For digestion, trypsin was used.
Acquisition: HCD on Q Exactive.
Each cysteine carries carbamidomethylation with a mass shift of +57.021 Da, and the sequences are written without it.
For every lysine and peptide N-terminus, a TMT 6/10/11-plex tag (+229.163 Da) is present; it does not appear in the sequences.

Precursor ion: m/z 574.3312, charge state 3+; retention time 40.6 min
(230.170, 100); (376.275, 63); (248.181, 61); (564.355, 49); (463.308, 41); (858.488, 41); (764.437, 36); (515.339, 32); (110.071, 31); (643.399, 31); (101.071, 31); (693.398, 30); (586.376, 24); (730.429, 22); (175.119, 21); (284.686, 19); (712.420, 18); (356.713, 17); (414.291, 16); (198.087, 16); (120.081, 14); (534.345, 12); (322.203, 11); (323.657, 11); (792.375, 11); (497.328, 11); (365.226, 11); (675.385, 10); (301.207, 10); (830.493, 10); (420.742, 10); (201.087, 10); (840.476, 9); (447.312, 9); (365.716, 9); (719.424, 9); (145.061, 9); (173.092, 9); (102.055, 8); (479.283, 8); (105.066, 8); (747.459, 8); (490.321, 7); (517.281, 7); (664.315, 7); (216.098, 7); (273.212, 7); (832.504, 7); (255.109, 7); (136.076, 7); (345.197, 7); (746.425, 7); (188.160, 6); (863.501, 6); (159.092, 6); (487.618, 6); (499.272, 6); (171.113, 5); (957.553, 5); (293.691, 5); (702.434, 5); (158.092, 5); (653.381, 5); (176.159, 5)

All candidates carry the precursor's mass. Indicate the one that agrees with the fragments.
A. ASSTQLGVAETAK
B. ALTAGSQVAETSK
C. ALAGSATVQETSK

Answer: B
How many b and y ions match? 3 for A, 14 for B and 6 for C.

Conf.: 99%
Labelled peaks: 376.28: y1; 463.31: y2; 564.36: y3; 693.40: y4; 764.44: y5; 863.50: y6; 301.21: b1; 414.29: b2; 515.34: b3; 586.38: b4; 643.40: b5; 730.43: b6; 858.49: b7; 957.55: b8; 675.39: y4-H2O; 746.43: y5-H2O; 497.33: b3-H2O; 712.42: b6-H2O; 840.48: b7-H2O; 273.21: a1; 702.43: a6; 830.49: a7; 145.06: GS internal; 171.11: VA internal; 173.09: TA internal; 198.09: SQ-H2O internal; 201.09: AE internal; 216.10: SQ internal; 101.07: Imm-Q; 102.06: Imm-E; 230.17: whole tag